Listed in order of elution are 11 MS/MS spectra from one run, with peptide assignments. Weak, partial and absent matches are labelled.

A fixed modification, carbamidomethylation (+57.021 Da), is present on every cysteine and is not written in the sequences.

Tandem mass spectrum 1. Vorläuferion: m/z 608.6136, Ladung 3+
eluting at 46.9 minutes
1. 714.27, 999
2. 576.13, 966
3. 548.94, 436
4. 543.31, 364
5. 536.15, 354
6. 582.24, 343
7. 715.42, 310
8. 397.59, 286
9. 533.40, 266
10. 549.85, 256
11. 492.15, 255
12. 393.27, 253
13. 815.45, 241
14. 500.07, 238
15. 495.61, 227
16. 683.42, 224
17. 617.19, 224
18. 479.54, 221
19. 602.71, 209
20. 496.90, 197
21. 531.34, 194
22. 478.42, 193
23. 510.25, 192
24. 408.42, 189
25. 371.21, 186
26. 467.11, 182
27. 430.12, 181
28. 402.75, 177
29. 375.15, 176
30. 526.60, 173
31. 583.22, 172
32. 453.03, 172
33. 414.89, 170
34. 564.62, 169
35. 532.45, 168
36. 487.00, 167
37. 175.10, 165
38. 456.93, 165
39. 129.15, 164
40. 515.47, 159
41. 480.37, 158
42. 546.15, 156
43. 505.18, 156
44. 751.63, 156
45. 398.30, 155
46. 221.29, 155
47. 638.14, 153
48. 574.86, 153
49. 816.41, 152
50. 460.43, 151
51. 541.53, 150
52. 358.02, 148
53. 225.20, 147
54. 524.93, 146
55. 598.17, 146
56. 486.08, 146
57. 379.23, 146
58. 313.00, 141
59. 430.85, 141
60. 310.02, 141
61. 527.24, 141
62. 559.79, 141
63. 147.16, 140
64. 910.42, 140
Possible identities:
  KTSQSS[+79.9663]PNVTPSHMSR, probability 60%
  KT[+79.9663]SQSSPNVTPSHMSR, probability 20%
  KTS[+79.9663]QSSPNVTPSHMSR, probability 5%
  KTSQSSPNVT[+79.9663]PSHMSR, probability 5%
Marked peaks (best match):
m/z 175.10: y1
m/z 393.27: y3
m/z 617.19: y5
m/z 714.27: y6
m/z 815.45: y7
m/z 910.42: b8
m/z 505.18: b9^2
m/z 375.15: y3-H2O
m/z 576.13: precursor-H3PO4^3
m/z 602.71: precursor-H2O^3
m/z 715.42: y6 iso1
m/z 816.41: y7 iso1

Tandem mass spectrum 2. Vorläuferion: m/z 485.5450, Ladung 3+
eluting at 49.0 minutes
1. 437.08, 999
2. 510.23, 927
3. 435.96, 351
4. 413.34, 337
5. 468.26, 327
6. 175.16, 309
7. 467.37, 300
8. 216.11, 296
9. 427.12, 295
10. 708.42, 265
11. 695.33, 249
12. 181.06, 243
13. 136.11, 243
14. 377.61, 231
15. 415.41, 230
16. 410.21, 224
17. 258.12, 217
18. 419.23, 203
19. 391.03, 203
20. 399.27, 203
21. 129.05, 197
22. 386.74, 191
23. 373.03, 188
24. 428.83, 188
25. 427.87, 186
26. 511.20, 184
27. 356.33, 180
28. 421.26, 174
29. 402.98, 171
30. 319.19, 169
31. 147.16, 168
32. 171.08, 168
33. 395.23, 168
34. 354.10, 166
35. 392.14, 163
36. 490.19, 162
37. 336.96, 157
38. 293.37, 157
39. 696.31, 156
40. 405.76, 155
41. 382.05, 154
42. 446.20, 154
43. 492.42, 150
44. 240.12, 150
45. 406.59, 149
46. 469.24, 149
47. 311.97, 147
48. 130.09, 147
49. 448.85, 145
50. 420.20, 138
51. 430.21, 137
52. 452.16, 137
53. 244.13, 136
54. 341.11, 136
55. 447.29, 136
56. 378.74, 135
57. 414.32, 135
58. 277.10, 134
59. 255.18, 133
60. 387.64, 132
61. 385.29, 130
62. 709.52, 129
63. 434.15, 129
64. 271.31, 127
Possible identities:
  SQYGSGS[+79.9663]PTPTHR, probability 55%
  SQYGS[+79.9663]GSPTPTHR, probability 20%
  SQY[+79.9663]GSGSPTPTHR, probability 10%
Marked peaks (best match):
m/z 175.16: y1
m/z 413.34: y3
m/z 708.42: y6
m/z 216.11: b2
m/z 395.23: y3-H2O
m/z 510.23: y4 or y9^2
m/z 136.11: imm(Y)
m/z 709.52: y6 iso1

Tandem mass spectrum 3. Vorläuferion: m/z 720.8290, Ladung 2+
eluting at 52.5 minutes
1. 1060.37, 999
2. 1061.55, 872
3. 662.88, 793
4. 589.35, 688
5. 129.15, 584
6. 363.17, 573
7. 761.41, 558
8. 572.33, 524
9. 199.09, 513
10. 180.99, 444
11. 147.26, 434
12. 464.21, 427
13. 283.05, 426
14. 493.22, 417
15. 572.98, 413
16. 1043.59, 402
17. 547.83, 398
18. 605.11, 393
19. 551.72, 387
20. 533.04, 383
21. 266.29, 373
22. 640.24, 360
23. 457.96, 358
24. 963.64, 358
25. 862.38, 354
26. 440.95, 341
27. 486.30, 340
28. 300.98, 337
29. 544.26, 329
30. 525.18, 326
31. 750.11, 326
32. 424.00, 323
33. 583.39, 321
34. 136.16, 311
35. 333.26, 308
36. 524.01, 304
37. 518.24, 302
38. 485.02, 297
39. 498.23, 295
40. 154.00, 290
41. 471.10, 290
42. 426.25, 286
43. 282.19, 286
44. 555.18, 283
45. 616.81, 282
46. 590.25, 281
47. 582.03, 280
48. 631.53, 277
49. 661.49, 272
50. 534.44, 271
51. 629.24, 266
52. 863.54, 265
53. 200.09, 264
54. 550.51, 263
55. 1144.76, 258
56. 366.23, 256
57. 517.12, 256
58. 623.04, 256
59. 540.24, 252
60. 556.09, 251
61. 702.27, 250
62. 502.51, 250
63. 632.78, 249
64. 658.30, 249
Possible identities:
  QAT[+79.9663]PTTTAAANGEK, probability 98%
Marked peaks:
m/z 147.26: y1
m/z 333.26: y3
m/z 518.24: y5
m/z 589.35: y6
m/z 761.41: y8
m/z 862.38: y9
m/z 963.64: y10
m/z 1060.37: y11
m/z 129.15: y1-H2O
m/z 283.05: b3-H3PO4
m/z 363.17: b3-H2O
m/z 590.25: y6 iso1

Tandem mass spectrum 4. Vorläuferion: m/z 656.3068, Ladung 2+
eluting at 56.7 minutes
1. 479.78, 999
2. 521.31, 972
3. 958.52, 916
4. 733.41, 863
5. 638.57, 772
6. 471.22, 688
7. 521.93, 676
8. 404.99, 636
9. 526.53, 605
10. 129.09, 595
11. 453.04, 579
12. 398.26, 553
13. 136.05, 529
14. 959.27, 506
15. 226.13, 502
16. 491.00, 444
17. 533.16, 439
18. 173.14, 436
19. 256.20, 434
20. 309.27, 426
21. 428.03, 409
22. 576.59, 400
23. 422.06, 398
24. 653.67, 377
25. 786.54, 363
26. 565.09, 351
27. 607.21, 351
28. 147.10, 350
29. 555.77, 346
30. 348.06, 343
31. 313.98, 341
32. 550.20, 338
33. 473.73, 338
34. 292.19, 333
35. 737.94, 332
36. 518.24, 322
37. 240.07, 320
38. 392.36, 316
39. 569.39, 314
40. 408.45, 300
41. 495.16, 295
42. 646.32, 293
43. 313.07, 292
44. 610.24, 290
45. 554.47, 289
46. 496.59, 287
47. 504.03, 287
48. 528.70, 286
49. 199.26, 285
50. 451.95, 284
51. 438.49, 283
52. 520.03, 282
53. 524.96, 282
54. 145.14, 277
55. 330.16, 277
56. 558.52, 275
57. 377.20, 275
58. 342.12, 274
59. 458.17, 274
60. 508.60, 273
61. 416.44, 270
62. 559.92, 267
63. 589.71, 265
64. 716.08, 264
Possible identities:
  TAT[+79.9663]PQSLQGSNK, probability 98%
Marked peaks:
m/z 147.10: y1
m/z 348.06: y3
m/z 533.16: y5
m/z 646.32: y6
m/z 733.41: y7
m/z 958.52: y9
m/z 479.78: y9^2
m/z 173.14: b2
m/z 129.09: y1-H2O
m/z 330.16: y3-H2O
m/z 256.20: b3-H3PO4
m/z 145.14: a2
m/z 607.21: precursor-H3PO4^2

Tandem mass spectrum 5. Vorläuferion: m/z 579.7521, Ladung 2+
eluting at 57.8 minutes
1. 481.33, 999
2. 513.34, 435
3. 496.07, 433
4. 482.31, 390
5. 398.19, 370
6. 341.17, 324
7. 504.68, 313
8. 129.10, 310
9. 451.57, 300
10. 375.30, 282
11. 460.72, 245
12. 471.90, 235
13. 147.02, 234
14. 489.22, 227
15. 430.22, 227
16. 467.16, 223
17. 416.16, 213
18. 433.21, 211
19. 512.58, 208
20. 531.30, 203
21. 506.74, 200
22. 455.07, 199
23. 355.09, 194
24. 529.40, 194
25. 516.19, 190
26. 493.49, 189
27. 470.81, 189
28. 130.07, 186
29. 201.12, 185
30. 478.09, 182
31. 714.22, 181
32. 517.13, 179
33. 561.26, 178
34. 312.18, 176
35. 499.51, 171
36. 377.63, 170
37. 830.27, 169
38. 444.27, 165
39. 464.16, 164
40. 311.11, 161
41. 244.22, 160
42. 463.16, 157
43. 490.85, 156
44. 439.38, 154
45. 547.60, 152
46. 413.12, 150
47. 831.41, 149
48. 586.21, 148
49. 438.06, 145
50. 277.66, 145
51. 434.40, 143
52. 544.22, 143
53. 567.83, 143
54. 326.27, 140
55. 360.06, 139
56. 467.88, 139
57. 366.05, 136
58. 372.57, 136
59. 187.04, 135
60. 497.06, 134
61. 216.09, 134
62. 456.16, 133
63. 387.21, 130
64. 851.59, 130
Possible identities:
  QSLSNSS[+79.9663]PMK, probability 85%
  QSLSNS[+79.9663]SPMK, probability 10%
Marked peaks (best match):
m/z 147.02: y1
m/z 375.30: y3
m/z 830.27: y7
m/z 216.09: b2
m/z 416.16: b4
m/z 129.10: y1-H2O
m/z 444.27: y4-H3PO4
m/z 531.30: y5-H3PO4
m/z 311.11: b3-H2O
m/z 312.18: b3-NH3
m/z 398.19: b4-H2O

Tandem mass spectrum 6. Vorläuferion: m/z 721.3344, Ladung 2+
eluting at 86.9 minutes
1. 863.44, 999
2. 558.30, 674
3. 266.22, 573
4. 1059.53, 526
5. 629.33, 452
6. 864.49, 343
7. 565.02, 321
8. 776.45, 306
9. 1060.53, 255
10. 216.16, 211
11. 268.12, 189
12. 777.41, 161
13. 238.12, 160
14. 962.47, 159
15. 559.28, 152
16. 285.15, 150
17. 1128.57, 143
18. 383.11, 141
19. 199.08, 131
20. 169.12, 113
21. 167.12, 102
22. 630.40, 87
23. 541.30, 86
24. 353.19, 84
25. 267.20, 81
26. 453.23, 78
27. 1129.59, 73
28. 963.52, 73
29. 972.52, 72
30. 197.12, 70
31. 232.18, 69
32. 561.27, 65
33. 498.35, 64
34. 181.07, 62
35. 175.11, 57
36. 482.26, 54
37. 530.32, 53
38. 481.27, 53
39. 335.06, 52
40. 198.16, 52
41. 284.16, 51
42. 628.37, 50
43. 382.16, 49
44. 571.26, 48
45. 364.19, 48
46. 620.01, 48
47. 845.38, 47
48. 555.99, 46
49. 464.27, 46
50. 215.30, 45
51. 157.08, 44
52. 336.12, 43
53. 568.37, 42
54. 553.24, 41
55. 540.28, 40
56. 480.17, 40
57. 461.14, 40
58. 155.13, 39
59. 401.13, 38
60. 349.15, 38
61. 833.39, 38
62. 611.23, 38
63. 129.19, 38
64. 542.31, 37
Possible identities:
  SQS[+79.9663]PVSFAPTQGR, probability 99%
Marked peaks:
m/z 175.11: y1
m/z 232.18: y2
m/z 461.14: y4
m/z 558.30: y5
m/z 629.33: y6
m/z 776.45: y7
m/z 863.44: y8
m/z 962.47: y9
m/z 1059.53: y10
m/z 530.32: y10^2
m/z 216.16: b2
m/z 383.11: b3
m/z 480.17: b4
m/z 157.08: y1-H2O
m/z 540.28: y5-H2O
m/z 541.30: y5-NH3
m/z 845.38: y8-H2O
m/z 1128.57: y11-H3PO4
m/z 565.02: y11-H3PO4^2
m/z 199.08: b2-NH3
m/z 285.15: b3-H3PO4
m/z 382.16: b4-H3PO4
m/z 481.27: b5-H3PO4
m/z 561.27: b5-H2O
m/z 568.37: b6-H3PO4
m/z 542.31: y5-NH3 iso1
m/z 559.28: y5 iso1
m/z 630.40: y6 iso1
m/z 777.41: y7 iso1
m/z 864.49: y8 iso1
m/z 1060.53: y10 iso1
m/z 1129.59: y11-H3PO4 iso1

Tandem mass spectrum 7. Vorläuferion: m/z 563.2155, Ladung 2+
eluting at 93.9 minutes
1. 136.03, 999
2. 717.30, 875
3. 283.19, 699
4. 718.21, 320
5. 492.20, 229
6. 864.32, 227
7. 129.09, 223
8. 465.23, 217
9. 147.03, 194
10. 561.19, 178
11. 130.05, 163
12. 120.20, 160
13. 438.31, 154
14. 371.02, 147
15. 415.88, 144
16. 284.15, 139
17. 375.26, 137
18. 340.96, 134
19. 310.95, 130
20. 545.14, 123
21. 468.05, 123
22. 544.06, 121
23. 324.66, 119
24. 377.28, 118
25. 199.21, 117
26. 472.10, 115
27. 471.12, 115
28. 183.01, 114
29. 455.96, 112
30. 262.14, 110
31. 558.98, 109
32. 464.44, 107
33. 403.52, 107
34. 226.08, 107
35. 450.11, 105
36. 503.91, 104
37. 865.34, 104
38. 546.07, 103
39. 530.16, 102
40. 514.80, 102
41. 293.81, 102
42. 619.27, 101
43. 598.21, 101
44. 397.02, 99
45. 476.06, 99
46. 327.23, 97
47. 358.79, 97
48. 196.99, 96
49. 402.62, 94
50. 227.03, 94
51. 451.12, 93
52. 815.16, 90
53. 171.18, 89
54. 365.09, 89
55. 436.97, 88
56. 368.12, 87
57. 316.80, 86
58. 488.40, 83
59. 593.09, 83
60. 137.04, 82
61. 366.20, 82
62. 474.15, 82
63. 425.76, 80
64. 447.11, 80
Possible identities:
  YFGVS[+79.9663]DDDK, probability 99%
Marked peaks:
m/z 147.03: y1
m/z 262.14: y2
m/z 377.28: y3
m/z 492.20: y4
m/z 815.16: y7
m/z 310.95: b2
m/z 368.12: b3
m/z 129.09: y1-H2O
m/z 561.19: y5-H3PO4
m/z 717.30: y7-H3PO4
m/z 283.19: a2
m/z 864.32: b7 or y8-H3PO4
m/z 120.20: imm(F)
m/z 718.21: y7-H3PO4 iso1

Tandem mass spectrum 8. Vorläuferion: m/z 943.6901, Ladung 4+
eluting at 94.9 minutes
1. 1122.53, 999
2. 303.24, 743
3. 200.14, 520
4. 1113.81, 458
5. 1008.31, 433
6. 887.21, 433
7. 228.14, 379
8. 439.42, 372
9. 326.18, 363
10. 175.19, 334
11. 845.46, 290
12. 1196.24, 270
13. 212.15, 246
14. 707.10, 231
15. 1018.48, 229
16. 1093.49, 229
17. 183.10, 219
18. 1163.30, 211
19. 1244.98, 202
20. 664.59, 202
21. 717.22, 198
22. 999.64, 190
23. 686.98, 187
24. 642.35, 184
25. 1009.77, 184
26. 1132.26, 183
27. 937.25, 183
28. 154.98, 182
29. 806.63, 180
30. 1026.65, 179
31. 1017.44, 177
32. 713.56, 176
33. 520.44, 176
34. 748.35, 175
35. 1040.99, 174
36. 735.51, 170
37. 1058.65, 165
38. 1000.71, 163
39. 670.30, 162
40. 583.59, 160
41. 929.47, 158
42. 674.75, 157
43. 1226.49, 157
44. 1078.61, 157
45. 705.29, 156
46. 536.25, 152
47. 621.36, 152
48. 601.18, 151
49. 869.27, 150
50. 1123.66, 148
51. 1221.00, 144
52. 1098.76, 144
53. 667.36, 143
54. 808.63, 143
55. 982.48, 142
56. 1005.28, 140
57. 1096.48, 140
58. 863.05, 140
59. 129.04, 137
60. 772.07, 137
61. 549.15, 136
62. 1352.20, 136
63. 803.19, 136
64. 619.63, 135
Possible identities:
  NLPNNISTTGGNTFGGLNETENTSPNPARSS[+79.9663]MDKR, probability 45%
  NLPNNISTTGGNTFGGLNETENTSPNPARS[+79.9663]SMDKR, probability 25%
  NLPNNISTTGGNTFGGLNETENTS[+79.9663]PNPARSSMDKR, probability 15%
Marked peaks (best match):
m/z 175.19: y1
m/z 303.24: y2
m/z 549.15: y4
m/z 803.19: y6
m/z 713.56: y12^2
m/z 1113.81: y19^2
m/z 1244.98: y22^2
m/z 1352.20: y24^2
m/z 228.14: b2
m/z 439.42: b4
m/z 887.21: b18^2
m/z 705.29: y6-H3PO4
m/z 664.59: y12-H3PO4^2
m/z 772.07: y14-H3PO4^2
m/z 536.25: b5-NH3
m/z 735.51: b7-H2O
m/z 200.14: a2

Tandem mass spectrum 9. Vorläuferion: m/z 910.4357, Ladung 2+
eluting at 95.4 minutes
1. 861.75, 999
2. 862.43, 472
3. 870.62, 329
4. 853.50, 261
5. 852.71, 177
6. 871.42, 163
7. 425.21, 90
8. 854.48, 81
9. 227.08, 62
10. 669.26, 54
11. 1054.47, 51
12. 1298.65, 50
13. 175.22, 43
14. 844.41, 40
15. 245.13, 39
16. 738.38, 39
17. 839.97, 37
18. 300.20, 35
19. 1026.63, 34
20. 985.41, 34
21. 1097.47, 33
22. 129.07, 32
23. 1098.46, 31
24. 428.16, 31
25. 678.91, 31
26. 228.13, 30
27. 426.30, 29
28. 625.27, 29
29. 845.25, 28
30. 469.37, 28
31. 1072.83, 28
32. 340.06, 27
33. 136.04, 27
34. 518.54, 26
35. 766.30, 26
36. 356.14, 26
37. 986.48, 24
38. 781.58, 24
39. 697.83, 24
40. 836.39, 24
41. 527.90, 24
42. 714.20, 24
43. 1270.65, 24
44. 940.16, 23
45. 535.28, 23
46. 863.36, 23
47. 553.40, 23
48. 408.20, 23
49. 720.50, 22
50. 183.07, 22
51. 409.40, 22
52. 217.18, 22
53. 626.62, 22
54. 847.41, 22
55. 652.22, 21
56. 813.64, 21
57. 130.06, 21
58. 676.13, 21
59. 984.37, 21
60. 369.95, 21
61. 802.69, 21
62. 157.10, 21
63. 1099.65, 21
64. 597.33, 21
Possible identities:
  RAQS[+79.9663]TVLNSNPFYSR, probability 60%
  RAQST[+79.9663]VLNSNPFYSR, probability 35%
Marked peaks (best match):
m/z 175.22: y1
m/z 669.26: y5
m/z 870.62: y7
m/z 984.37: y8
m/z 1097.47: y9
m/z 356.14: b3
m/z 836.39: b7
m/z 157.10: y1-H2O
m/z 245.13: y2-NH3
m/z 408.20: y3-NH3
m/z 652.22: y5-NH3
m/z 766.30: y6-NH3
m/z 853.50: y7-NH3
m/z 625.27: b6-H3PO4
m/z 738.38: b7-H3PO4
m/z 852.71: b8-H3PO4
m/z 129.07: a1
m/z 425.21: y3 or b4-H3PO4
m/z 861.75: precursor-H3PO4^2
m/z 136.04: imm(Y)
m/z 854.48: y7-NH3 iso1

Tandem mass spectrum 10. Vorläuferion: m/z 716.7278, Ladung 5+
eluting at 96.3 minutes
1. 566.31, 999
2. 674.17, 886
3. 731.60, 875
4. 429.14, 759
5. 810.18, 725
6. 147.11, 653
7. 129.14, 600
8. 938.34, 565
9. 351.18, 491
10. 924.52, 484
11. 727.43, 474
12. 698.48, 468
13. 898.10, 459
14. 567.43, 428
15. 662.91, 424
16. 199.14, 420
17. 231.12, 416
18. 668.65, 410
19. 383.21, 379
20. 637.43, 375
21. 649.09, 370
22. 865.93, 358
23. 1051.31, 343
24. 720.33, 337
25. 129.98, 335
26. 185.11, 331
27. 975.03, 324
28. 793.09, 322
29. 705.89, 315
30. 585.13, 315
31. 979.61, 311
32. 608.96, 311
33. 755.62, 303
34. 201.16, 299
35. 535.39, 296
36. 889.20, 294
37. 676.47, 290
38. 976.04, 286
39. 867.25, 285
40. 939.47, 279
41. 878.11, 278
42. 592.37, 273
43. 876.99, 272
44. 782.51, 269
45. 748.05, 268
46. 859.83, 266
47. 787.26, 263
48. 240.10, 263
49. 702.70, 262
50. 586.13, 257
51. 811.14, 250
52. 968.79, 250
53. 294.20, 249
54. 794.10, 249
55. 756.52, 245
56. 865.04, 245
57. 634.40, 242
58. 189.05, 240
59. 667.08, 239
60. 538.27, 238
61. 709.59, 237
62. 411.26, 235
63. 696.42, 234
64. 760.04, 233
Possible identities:
  ES[+79.9663]DDLDDVSLNHDERRPSSGEAHQFQALGFK, probability 55%
  ESDDLDDVS[+79.9663]LNHDERRPSSGEAHQFQALGFK, probability 25%
  ESDDLDDVSLNHDERRPS[+79.9663]SGEAHQFQALGFK, probability 10%
  ESDDLDDVSLNHDERRPSS[+79.9663]GEAHQFQALGFK, probability 10%
Marked peaks (best match):
m/z 147.11: y1
m/z 294.20: y2
m/z 351.18: y3
m/z 810.18: y7
m/z 938.34: y8
m/z 538.27: y9^2
m/z 535.39: y15^3 or y5
m/z 811.14: y7 iso1
m/z 939.47: y8 iso1

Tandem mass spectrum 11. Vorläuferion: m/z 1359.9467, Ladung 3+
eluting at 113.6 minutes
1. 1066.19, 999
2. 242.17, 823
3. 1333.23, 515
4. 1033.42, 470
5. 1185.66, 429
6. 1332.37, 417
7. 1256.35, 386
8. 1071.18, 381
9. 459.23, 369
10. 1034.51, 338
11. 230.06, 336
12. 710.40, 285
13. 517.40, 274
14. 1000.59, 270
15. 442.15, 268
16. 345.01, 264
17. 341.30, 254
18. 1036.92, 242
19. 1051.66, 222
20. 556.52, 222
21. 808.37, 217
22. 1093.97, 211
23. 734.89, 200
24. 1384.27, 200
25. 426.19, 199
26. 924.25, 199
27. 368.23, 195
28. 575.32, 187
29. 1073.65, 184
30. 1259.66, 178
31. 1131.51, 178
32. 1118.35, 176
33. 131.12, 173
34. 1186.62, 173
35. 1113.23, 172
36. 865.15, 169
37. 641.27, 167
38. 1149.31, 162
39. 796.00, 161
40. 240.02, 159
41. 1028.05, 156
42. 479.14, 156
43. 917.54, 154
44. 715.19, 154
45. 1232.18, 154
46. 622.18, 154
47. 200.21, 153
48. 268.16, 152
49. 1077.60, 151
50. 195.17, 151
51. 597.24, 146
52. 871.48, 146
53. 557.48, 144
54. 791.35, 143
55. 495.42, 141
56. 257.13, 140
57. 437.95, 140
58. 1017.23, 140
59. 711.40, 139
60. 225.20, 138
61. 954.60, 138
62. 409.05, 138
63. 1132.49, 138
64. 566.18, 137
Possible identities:
  IQVATTTYEDNVT[+79.9663]PQTDDNFVSNSPEPPEPAT[+79.9663]PSKK, probability 35%
  IQVAT[+79.9663]TTYEDNVTPQTDDNFVSNSPEPPEPAT[+79.9663]PSKK, probability 20%
  IQVATTTY[+79.9663]EDNVTPQTDDNFVSNSPEPPEPAT[+79.9663]PSKK, probability 10%
  IQVATTTYEDNVTPQTDDNFVSNS[+79.9663]PEPPEPAT[+79.9663]PSKK, probability 10%
Marked peaks (best match):
m/z 459.23: y4
m/z 230.06: y4^2
m/z 711.40: y6
m/z 808.37: y7
m/z 1034.51: y9
m/z 1131.51: y10
m/z 242.17: b2
m/z 341.30: b3
m/z 1036.92: b18^2
m/z 1093.97: b19^2
m/z 710.40: y7-H3PO4
m/z 791.35: y7-NH3
m/z 517.40: y10-H3PO4^2
m/z 1259.66: y12-H3PO4
m/z 954.60: y18-H3PO4^2
m/z 225.20: b2-NH3
m/z 1028.05: b18-H2O^2
m/z 257.13: y2-H2O or b5^2
m/z 1132.49: y10 iso1

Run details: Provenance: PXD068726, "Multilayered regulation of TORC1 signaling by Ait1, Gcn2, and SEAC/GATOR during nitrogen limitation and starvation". Species sampled: Saccharomyces cerevisiae. Protease for the digest: trypsin. Measured on Orbitrap Fusion Lumos. Fragments were measured at unit resolution, so match them within 0.5 m/z.